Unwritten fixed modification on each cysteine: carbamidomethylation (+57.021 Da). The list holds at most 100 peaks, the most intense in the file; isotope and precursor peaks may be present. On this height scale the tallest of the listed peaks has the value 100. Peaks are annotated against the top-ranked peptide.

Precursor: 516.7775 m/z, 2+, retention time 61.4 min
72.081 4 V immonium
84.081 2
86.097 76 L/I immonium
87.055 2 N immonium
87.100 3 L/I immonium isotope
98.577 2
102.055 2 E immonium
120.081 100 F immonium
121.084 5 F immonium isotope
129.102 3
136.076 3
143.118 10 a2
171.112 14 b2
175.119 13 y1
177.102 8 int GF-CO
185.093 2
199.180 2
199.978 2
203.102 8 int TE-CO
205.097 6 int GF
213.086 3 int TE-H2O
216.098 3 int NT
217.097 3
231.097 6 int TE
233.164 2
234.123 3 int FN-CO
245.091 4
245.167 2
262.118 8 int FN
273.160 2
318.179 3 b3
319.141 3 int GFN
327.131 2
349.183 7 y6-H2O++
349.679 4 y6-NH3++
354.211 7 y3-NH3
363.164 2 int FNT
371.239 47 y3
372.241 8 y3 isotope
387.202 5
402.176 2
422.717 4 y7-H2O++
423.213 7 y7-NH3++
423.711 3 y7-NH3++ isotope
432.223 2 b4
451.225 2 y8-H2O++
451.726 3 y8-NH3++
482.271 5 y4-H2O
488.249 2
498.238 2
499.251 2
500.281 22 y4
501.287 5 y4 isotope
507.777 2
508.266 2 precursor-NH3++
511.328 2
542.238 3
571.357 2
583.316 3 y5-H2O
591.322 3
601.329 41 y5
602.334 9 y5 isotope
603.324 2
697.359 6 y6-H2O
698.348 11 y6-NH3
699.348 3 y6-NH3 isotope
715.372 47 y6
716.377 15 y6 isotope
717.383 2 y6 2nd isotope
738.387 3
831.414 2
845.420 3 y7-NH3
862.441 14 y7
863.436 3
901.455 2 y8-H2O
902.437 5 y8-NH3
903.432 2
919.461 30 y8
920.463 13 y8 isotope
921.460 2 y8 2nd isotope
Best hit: LGFNTEPVR
Estimated probability: 99%
Error: +0.4 ppm | Bonds covered: 7 of 8 | Protein's organism: Bacillus atrophaeus | Precursor neutral mass: 1031.540 Da | Order not fixed by the main ion series: P7-V8

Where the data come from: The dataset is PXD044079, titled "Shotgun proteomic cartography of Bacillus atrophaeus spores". The sample under study is from Bacillus atrophaeus ATCC 9372. The protease here was trypsin. Spectra from Q Exactive HF.